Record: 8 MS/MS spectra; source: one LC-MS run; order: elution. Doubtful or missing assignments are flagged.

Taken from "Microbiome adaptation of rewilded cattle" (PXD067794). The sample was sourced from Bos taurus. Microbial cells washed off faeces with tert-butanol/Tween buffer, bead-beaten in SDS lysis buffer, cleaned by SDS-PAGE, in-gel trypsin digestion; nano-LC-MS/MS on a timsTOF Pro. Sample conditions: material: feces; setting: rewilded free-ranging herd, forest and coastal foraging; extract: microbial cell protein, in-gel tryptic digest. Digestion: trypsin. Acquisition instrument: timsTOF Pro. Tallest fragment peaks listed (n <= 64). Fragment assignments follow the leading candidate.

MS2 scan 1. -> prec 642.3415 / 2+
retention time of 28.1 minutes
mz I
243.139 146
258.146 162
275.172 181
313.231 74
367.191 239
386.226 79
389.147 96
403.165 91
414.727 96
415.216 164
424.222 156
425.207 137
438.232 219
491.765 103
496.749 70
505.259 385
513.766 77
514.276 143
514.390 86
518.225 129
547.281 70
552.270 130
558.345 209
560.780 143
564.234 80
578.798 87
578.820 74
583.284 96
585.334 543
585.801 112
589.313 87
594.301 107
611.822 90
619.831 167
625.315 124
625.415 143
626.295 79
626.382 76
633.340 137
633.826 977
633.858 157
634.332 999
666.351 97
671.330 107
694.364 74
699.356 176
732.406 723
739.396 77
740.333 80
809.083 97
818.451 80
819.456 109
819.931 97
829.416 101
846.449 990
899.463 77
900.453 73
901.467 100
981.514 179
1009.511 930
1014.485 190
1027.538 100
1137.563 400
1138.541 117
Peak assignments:
275.172  y2 +QK
438.232  y3 +Y
552.270  y4 +N
699.356  y5 +F
899.463  y7 +SL
1014.485  y8 +D
585.801  y9^2 +R
585.334  b5
732.406  b6 +F
846.449  b7 +N
1009.511  b8 +Y
505.259  b8^2
1137.563  b9 +Q
258.146  y2-17
829.416  b7-17
414.727  b7-18^2
415.216  b7-17^2
496.749  b8-17^2
560.780  b9-17^2
818.451  a7
981.514  a8
633.340  prec-18^2
633.826  prec-17^2
634.332  prec-17^2 iso1
Best hit: LRDSLFNYQK (99%)
Molecular formula: C58H90N16O17 | Calculated monoisotopic mass: 1282.6670 Da | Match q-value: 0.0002 | From protein: Fibrinogen alpha chain (FGA, P02672) | Neutral mass: 1282.668 Da | Stretches of unproven order: S4-L5

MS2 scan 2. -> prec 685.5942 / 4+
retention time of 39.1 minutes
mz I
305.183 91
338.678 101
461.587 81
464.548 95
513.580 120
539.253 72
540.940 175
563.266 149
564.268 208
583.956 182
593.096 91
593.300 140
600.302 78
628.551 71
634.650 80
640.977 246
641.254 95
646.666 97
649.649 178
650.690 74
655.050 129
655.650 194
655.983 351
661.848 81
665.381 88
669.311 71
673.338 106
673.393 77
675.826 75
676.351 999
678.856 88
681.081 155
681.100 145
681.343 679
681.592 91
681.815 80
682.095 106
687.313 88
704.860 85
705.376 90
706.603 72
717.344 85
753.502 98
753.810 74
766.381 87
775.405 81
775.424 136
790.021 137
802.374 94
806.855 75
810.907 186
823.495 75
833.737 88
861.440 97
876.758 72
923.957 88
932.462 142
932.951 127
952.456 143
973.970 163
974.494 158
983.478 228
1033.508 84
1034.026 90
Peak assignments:
305.183  y3 +ASK
563.266  y5 +EE
676.351  y6 +I
338.678  y6^2
775.424  y7 +V
704.860  b12^2
810.907  b14^2 +PD
540.940  b14^3
583.956  b15^3 +E
932.462  b16^2 +N
655.650  b17^3 +T
973.970  b17-18^2
681.081  prec-18^4
681.343  prec-17^4
655.983  b17^3 iso1
681.592  prec-17^4 iso1
Best hit: IIQHLM[+15.9949]DKLGDQPDENTVIEEASK (90%)
Molecular formula: C116H191N31O43S | Calculated monoisotopic mass: 2738.3433 Da | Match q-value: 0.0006 | Neutral mass: 2738.348 Da | Stretches of unproven order: I1-Q12, P13-D14, A22-K24

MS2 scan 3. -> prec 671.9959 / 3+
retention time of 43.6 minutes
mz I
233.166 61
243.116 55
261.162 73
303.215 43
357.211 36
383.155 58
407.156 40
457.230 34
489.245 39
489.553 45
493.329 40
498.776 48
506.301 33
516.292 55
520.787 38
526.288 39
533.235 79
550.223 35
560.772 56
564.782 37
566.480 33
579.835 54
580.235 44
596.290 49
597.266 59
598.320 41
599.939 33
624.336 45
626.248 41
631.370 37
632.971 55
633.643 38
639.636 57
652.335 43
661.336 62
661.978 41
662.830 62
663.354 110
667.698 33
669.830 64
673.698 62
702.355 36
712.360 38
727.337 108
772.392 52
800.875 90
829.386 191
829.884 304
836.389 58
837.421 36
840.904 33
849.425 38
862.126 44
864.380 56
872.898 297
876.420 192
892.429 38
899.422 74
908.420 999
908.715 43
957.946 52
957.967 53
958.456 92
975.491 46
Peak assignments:
303.215  y2 +RK
836.389  y7
560.772  y10^2 +NGI
596.290  y11^2 +A
669.830  y12^2 +F
727.337  y13^2 +D
800.875  y14^2 +F
829.386  y15^2 +G
872.898  y16^2 +S
908.420  y17^2 +A
957.946  y18^2 +V
357.211  b4
772.392  y7-64
840.904  y16-64^2
864.380  y16-17^2
899.422  y17-18^2
876.420  b9-18
407.156  int SGFD
829.884  y15^2 iso1
958.456  y18^2 iso1
Best hit: VVASGFDFANGISM[+15.9949]SPDRK (99%)
Molecular formula: C87H136N24O29S | Calculated monoisotopic mass: 2012.9626 Da | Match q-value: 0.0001 | From protein: Paraoxonase (PON1, Q2KIW1) | Neutral mass: 2012.966 Da | Stretches of unproven order: N10-I12, S13-D17, R18-K19

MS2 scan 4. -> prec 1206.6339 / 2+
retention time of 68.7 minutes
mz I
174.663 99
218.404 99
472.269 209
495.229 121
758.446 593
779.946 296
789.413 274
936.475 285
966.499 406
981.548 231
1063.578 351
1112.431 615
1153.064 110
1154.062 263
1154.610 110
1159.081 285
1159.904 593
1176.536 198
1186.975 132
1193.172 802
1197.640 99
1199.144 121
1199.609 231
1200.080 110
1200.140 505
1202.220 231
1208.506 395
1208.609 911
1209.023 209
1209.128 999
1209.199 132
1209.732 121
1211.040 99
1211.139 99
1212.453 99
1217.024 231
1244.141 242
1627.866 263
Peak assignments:
789.413  y6
936.475  y7 +F
472.269  b4
966.499  b8
1197.640  prec-18^2
Best hit: TKLEDHLEGIINIFHQYSVR (60%); or something unlisted (40%)
Neutral mass: 2411.253 Da

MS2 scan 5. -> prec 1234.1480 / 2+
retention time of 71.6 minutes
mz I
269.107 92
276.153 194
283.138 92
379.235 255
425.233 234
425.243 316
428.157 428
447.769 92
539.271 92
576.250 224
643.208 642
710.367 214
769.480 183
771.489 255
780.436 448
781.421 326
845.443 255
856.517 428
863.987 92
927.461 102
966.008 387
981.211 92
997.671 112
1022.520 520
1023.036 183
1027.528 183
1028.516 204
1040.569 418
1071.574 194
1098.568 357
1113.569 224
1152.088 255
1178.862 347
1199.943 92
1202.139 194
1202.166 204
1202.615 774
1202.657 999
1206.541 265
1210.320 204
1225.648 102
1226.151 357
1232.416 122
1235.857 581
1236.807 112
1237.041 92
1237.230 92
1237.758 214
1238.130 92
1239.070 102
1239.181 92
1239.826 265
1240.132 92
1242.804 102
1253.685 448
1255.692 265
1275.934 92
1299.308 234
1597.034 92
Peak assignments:
276.153  y2 +EK
769.480  y7
856.517  y8 +S
1253.685  y11 +PHY
1071.574  y20^2
425.243  b4
780.436  b8
927.461  b9 +M[+15.9949]
1113.569  b11 +VS
1152.088  b22-18^2
1225.648  prec-17^2
Best hit: [-17.0265]-QLTVLNGAM[+15.9949]VSTPHYSPGLLIEK (90%)
Molecular formula: C111H179N27O34S | Calculated monoisotopic mass: 2466.2828 Da | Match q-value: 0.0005 | Neutral mass: 2466.281 Da | Stretches of unproven order: Q1-T3, L5-A8, V10-S11, P13-Y15, P17-I21, E22-K23

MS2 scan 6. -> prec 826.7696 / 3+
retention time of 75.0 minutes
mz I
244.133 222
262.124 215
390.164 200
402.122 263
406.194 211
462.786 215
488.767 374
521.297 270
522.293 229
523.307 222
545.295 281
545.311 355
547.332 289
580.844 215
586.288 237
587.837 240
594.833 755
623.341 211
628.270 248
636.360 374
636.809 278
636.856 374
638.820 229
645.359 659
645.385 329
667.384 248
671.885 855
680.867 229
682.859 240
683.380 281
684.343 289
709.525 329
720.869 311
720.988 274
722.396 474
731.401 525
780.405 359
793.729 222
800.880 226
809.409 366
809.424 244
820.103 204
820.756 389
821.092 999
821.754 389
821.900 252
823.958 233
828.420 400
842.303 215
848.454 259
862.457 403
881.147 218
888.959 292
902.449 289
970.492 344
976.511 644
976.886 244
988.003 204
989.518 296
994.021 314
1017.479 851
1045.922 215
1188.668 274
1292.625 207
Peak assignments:
521.297  y5
684.343  y6 +Y
902.449  y8 +FA
1017.479  y9 +D
976.511  b8
488.767  b8^2
545.311  b9^2 +L
1188.668  b10 +V
594.833  b10^2
645.359  b11^2 +T
731.401  b13^2 +AT
862.457  b15^2 +DF
586.288  y11-18^2
636.809  y12-18^2
994.021  y18-18^2
667.384  b6-17
636.360  b11-18^2
636.856  b11-17^2
671.885  b12-18^2
722.396  b13-18^2
780.405  b14-17^2
888.959  b16-18^2
970.492  b17-18^2
820.756  prec-18^3
821.092  prec-17^3
406.194  int LYE
Best hit: VKVM[+15.9949]PLYELVTATDFAYSSTVK (90%)
Molecular formula: C114H180N24O35S | Calculated monoisotopic mass: 2477.2764 Da | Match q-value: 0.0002 | From protein: Complement component C8 beta chain (C8B, F1N102) | Neutral mass: 2477.287 Da | Stretches of unproven order: V1-E8, A12-T13, S18-K22

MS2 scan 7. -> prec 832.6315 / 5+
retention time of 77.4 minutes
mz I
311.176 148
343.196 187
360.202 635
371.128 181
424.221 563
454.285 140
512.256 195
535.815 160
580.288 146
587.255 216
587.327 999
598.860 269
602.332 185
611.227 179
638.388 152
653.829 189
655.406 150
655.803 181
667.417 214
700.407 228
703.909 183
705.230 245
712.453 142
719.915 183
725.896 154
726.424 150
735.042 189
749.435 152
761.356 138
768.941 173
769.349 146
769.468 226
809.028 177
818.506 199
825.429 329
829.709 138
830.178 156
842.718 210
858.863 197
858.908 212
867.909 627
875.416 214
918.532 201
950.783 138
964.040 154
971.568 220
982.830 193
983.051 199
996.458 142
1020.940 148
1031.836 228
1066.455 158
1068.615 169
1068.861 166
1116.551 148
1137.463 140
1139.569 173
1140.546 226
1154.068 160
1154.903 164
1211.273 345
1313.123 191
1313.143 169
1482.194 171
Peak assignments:
360.202  y4
587.327  y7 +GVA
700.407  y8 +I
971.568  y11 +SAI
1068.615  y12 +P
598.860  y13^2 +K
655.406  y14^2 +L
818.506  y17^2 +VNI
918.532  y19^2 +EA
983.051  y20^2 +E
867.909  b16^2
950.783  b26^3
1482.194  b27^2 +L
996.458  b9-17
858.908  b16-18^2
Best hit: IESHQEAFAHSAPESLPDTFEEAVNILKPSAIIGVAGAGR (90%)
Molecular formula: C184H288N50O60 | Calculated monoisotopic mass: 4158.1022 Da | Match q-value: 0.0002 | From protein: Malic enzyme (ME2, A0A3Q1MWG7) | Neutral mass: 4158.121 Da | Stretches of unproven order: I1-L16, P17-F20, E22-A23, V24-I26, S30-I32, G34-A36, G37-R40

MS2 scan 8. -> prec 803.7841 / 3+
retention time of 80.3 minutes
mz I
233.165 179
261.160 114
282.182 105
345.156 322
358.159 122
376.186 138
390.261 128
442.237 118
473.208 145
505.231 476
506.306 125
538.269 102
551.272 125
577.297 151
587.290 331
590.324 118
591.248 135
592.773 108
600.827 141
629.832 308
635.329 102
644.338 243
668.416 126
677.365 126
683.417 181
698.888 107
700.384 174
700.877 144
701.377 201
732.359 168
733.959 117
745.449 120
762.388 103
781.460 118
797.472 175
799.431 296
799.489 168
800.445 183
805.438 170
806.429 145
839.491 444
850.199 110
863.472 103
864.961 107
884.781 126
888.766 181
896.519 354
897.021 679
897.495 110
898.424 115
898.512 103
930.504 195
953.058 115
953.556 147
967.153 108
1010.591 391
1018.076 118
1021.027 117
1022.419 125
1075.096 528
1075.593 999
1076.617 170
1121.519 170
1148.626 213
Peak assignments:
683.417  y5
897.495  y7 +VD
1010.591  y8 +L
839.491  y14^2
896.519  y15^2 +N
953.058  y16^2 +I
1075.096  y18^2 +DE
1148.626  y19^2 +F
261.160  b2 +LF
376.186  b3 +D
505.231  b4 +E
732.359  b6 +IN
587.290  b10^2
700.384  b12^2 +LI
635.329  b11-17^2
233.165  a2
358.159  int DEI
897.021  y15^2 iso1
953.556  y16^2 iso1
1075.593  y18^2 iso1
Best hit: LFDEINPDTKLILVDYILFK (99%)
Molecular formula: C116H181N23O32 | Calculated monoisotopic mass: 2408.3243 Da | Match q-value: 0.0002 | From protein: SERPINA10 protein (SERPINA10, A5PJ69) | Neutral mass: 2408.330 Da | Stretches of unproven order: P7-K10, V14-D15, Y16-K20